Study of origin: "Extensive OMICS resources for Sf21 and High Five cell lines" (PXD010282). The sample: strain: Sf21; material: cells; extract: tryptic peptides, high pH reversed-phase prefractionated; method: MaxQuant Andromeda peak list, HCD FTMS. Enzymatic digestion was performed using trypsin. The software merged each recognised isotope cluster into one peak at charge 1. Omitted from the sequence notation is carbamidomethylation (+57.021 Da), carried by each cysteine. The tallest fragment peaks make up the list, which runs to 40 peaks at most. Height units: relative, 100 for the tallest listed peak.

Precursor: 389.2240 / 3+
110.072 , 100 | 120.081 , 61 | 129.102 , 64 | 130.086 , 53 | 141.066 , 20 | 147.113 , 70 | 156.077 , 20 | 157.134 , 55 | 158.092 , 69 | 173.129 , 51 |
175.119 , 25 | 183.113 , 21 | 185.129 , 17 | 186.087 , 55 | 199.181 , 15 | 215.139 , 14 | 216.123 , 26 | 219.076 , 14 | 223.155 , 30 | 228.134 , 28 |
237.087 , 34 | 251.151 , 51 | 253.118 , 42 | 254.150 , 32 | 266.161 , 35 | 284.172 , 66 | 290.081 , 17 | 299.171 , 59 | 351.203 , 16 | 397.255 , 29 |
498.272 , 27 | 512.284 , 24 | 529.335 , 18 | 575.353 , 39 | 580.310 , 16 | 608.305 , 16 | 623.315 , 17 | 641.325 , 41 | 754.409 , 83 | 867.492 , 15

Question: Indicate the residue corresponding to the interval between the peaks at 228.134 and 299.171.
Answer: The residue mass of alanine (A) is 71.037, which matches the gap of 71.037.

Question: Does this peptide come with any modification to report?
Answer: No, none.

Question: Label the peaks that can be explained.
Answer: 147.113 is y1 | 284.172 is y2 | 397.255 is y3 | 512.284 is y4 | 641.325 is y5 | 754.409 is y6 | 867.492 is y7 | 228.134 is b2 | 299.171 is b3 | 129.102 is y1-H2O | 130.086 is y1-NH3 | 266.161 is y2-H2O | 623.315 is y5-H2O | 110.072 is imm(H)

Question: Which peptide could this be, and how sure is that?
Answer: INAILEDLHK, almost certain, 99%

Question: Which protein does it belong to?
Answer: Telomere-associated protein RIF1 (LOC118266703, A0A9R0D0H2, Spodoptera frugiperda), residues 856 to 865 (not unique: other genes encoding it, 1).

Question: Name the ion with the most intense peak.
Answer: What appears at m/z 110.072 is imm(H), namely the immonium ion of histidine.

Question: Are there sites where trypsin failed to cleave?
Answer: There are none.